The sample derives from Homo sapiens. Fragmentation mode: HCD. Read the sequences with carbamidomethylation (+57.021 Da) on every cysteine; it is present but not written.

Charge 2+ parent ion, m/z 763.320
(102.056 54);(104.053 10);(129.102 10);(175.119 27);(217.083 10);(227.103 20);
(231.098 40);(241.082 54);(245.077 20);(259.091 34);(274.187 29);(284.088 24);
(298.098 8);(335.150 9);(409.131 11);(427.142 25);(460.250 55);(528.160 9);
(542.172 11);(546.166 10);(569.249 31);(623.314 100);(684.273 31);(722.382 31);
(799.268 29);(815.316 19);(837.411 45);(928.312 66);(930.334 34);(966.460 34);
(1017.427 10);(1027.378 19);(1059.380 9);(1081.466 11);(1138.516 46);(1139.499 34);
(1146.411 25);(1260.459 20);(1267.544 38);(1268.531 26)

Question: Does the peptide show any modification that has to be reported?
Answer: No modifications to list.

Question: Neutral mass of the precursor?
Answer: Applying (m/z − 1.00728) × 2 yields 1524.625 Da.

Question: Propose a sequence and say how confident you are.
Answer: {"EEEGDEDVYGEVR": "secure, 99%"}

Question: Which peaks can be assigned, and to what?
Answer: 175.12 [y1 +R] | 274.19 [y2 +V] | 460.25 [y4 +GE] | 623.31 [y5 +Y] | 722.38 [y6 +V] | 837.41 [y7 +D] | 966.46 [y8 +E] | 1081.47 [y9 +D] | 1138.52 [y10 +G] | 1267.54 [y11 +E] | 259.09 [b2 +EE] | 241.08 [b2-H2O] | 427.14 [b4-H2O] | 542.17 [b5-H2O] | 102.06 [a1] | 231.10 [a2] | 217.08 [DE-CO internal] | 245.08 [DE internal]

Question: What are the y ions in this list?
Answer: y1, y2, y4, y5, y6, y7, y8, y9, y10 and y11.

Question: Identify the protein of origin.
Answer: U5 small nuclear ribonucleoprotein 200 kDa helicase (SNRNP200, O75643), residues 209 to 221.

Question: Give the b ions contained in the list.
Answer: b2.

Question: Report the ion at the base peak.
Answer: What appears at m/z 623.314 is y5, namely the last 5 residues (YGEVR), charge 1+.